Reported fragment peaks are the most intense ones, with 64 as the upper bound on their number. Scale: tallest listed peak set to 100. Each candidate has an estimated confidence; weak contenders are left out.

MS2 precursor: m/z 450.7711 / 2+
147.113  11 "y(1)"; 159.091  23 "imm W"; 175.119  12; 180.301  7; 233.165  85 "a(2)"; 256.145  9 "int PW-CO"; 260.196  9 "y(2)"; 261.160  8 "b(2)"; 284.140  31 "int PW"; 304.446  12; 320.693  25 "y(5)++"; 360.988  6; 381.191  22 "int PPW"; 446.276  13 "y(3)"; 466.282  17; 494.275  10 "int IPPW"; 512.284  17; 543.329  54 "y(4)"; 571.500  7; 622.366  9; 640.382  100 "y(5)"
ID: FIPPWLK
Confidence: 0.55
Close rivals: LFPPWIK (prob. 0.45)
Another sequence also explains some of the peaks.
Precursor neutral mass: 899.528 Da

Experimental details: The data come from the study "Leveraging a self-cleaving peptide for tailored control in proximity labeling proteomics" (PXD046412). Sample source (organism): Homo sapiens. Recorded for this sample: material: cells; extract: streptavidin pull-down of biotinylated proteins. The digesting enzyme was trypsin. Data were collected on Q Exactive HF. Fragments with a clear isotope pattern were recalculated as singly charged ions.